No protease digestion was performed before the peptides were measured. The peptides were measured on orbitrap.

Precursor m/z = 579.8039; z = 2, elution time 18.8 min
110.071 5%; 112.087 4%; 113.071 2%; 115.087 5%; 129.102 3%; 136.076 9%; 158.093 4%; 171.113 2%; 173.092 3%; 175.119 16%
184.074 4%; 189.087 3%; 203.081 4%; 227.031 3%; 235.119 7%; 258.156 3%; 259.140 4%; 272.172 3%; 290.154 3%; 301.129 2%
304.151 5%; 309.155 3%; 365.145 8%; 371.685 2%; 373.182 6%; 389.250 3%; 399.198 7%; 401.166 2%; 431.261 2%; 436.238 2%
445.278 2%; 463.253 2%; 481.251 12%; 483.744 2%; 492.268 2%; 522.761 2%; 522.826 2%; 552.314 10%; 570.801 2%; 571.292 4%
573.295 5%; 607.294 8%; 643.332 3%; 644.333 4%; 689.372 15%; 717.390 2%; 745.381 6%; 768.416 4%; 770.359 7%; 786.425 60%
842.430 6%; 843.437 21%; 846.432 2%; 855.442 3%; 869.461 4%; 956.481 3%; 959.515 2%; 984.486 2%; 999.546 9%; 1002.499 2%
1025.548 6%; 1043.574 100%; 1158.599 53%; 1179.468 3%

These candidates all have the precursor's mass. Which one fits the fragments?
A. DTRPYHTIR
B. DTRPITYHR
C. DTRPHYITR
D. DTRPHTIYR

The answer is C.

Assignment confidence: very high
Fragment ions: [(175.119, "y1"), (389.250, "y3"), (552.314, "y4"), (689.372, "y5"), (786.425, "y6"), (1043.574, "y8"), (373.182, "b3"), (607.294, "b5"), (304.151, "b5++"), (770.359, "b6"), (984.486, "b8"), (158.093, "y1-NH3"), (258.156, "y2-H2O"), (259.140, "y2-NH3"), (768.416, "y6-H2O"), (463.253, "y7-NH3++"), (483.744, "b8-H2O++"), (189.087, "a2"), (570.801, "prec-H2O++"), (571.292, "prec-NH3++"), (1158.599, "prec"), (235.119, "internal PH"), (301.129, "internal HY"), (492.268, "internal TRPH"), (110.071, "Imm-H"), (112.087, "Imm-R-NH3"), (136.076, "Imm-Y")]
Likely co-fragmented peptide: AQIENSAAVQK [z=2] - y4 445.278, y7 717.390, y8 846.432, y9 959.515